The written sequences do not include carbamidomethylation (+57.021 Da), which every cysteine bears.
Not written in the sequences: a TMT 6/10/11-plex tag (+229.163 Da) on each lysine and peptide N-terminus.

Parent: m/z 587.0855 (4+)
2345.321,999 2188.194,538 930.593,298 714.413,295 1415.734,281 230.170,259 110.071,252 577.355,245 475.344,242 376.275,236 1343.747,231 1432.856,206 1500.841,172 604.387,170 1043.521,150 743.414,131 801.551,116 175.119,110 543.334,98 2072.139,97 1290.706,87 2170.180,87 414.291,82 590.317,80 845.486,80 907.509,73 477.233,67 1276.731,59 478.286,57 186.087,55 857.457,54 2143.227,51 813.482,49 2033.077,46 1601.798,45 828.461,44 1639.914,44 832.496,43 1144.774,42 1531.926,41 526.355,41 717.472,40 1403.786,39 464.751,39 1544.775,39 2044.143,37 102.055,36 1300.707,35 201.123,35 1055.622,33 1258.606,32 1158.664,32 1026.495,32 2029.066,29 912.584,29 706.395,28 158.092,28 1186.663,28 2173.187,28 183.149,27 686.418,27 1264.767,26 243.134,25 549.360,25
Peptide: SCLVRPLMNDEGLKVR 0.99
PTMs: only the fixed ones
Theoretical neutral mass: 2344.3125 Da
Error: +0.2 ppm
Bond coverage: 12 of 15
Source protein: Aldehyde dehydrogenase, dimeric NADP-preferring (ALDH3A1, P30838)
Position in protein: 427-442
Organism: Homo sapiens
Neutral mass: 2344.313 Da
Residues whose order the peaks leave open: S1-C2, V4-R5, L13-K14
Annotated peaks:
| m/z | ion |
|---|---|
| 102.06 | immonium E |
| 158.09 | y1-17 |
| 175.12 | y1 |
| 230.17 | tag ion |
| 477.23 | b2 |
| 590.32 | b3 |
| 801.55 | y5 |
| 828.46 | b5-17 |
| 845.49 | b5 |
| 912.58 | y6-18 |
| 930.59 | y6 |
| 1055.62 | b7 |
| 1158.66 | a8 |
| 1186.66 | b8 |
| 1290.71 | y9 |
| 1300.71 | b9 |
| 1403.79 | y10 |
| 1415.73 | b10 |
| 1500.84 | y11 |
| 1544.78 | b11 |
| 1601.80 | b12 |
| 1639.91 | y12-17 |
| 2044.14 | a14 |
| 2072.14 | b14 |
| 2345.32 | p |

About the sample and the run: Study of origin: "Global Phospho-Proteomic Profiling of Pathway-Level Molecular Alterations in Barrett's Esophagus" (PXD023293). The origin of the sample is Homo sapiens. Sample details: material: esophageal biopsy; multiplexed: Barrett's esophagus, paired adjacent normal and non-Barrett's control biopsies. Digested with trypsin. Mass spectrometer used: Q Exactive HF-X. The peak lists were processed by MaxQuant, which moves fragments of known charge to their 1+ m/z.